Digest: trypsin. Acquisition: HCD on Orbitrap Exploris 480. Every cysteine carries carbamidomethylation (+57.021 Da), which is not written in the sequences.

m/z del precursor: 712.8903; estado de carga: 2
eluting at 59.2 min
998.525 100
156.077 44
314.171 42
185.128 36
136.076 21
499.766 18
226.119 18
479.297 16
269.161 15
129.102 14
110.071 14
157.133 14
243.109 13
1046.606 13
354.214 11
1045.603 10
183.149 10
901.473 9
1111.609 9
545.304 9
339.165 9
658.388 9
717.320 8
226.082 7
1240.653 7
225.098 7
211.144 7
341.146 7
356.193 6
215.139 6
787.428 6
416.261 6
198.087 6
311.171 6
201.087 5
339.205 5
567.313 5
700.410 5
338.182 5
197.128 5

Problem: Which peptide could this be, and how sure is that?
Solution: IAELPNEIEVAAR 99%

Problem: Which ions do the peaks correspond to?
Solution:
998.53: y9
314.17: b3
185.13: b2
499.77: y9^2+
157.13: a2
183.15: internal LP-28
901.47: y8
1111.61: y10
545.30: y5
658.39: y6
1240.65: y11
211.14: internal LP
341.15: internal PNE
787.43: y7
416.26: y4
201.09: internal AE

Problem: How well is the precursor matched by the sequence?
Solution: The error is -0.7 ppm, given a calculated m/z of 712.8908.